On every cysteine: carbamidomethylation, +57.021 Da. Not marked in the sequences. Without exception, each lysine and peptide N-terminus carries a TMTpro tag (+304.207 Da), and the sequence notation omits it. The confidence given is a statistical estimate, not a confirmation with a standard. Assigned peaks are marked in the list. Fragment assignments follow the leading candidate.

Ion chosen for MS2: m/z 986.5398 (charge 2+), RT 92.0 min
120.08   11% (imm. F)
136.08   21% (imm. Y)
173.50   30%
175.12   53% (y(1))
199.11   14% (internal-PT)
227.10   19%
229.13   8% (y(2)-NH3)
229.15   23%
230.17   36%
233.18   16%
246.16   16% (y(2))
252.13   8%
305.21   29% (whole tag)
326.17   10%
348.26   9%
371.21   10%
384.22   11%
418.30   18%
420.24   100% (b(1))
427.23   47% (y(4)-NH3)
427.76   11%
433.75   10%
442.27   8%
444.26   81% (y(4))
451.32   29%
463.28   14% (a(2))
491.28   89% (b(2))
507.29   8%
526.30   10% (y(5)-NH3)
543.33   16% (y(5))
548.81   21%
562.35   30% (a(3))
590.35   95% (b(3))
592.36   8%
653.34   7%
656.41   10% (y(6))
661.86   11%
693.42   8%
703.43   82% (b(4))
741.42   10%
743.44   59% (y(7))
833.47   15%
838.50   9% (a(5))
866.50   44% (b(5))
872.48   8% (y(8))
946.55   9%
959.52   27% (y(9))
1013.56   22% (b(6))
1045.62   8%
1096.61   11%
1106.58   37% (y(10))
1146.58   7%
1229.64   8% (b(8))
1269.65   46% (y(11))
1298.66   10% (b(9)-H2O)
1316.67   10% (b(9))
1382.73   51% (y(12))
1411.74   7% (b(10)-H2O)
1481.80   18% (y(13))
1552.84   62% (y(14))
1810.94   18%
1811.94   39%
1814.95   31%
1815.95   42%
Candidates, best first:
1. DAVLYFSESLVPTAR (confidence 99%)
Mods: only the fixed ones | Elemental formula: C84[13C]7H143N19[15N]2O27 | Calculated monoisotopic mass: 1971.0638 Da | Cleavages seen: 13 of 14 | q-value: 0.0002 | Neutral mass: 1971.065 Da | Stretches of unproven order: P12-T13

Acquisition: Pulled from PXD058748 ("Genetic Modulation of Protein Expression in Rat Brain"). The origin of the sample is Rattus norvegicus. Recorded for this sample: material: whole brain. Peptides were produced with trypsin as the protease. Instrument = Orbitrap Fusion; fragmentation = HCD.